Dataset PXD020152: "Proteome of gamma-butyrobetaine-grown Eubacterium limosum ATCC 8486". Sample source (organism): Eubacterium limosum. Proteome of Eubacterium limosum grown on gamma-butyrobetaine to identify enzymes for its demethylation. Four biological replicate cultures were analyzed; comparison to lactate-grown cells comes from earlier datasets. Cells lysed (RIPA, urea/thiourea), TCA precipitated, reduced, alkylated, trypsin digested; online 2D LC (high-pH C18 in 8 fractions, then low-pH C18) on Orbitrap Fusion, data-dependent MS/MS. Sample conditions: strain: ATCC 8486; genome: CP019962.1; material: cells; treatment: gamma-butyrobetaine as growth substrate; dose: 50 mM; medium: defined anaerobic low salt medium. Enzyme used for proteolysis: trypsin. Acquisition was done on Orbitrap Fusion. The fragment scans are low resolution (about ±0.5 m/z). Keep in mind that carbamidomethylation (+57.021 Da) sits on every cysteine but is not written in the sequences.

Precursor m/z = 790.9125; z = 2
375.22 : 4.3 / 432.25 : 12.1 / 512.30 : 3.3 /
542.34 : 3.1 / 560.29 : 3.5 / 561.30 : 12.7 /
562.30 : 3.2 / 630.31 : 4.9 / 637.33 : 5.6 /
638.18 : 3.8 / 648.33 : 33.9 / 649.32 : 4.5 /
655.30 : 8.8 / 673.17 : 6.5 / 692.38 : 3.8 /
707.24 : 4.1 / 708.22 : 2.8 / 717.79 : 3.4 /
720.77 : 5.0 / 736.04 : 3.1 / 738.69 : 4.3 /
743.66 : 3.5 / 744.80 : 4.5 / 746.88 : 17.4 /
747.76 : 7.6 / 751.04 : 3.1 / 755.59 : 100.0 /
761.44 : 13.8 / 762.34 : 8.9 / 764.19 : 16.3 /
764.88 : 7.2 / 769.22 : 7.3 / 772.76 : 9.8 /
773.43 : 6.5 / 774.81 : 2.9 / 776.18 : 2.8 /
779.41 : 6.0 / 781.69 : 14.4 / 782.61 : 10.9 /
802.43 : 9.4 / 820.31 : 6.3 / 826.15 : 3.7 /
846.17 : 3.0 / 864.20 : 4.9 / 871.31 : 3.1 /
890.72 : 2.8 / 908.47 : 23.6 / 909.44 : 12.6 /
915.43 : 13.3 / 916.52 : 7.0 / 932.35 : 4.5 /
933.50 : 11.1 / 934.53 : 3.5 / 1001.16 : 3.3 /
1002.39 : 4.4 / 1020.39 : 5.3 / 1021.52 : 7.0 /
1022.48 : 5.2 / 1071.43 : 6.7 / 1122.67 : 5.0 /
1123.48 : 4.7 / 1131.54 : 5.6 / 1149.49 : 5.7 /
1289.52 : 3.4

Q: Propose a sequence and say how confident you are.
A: EISETLFLSEGTVR
Confidence: very high
Also possible: n/a

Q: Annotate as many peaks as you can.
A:
375.22,y3
432.25,y4
561.30,y5
648.33,y6
761.44,y7
908.47,y8
1021.52,y9
1122.67,y10
560.29,b5
820.31,b7
933.50,b8
1149.49,b10
630.31,y6-H2O
542.34,b5-H2O
655.30,b6-H2O
802.43,b7-H2O
915.43,b8-H2O
1131.54,b10-H2O
781.69,prec-H2O++
562.30,y5 M+1
649.32,y6 M+1
762.34,y7 M+1
909.44,y8 M+1
916.52,b8-H2O M+1
934.53,b8 M+1
1022.48,y9 M+1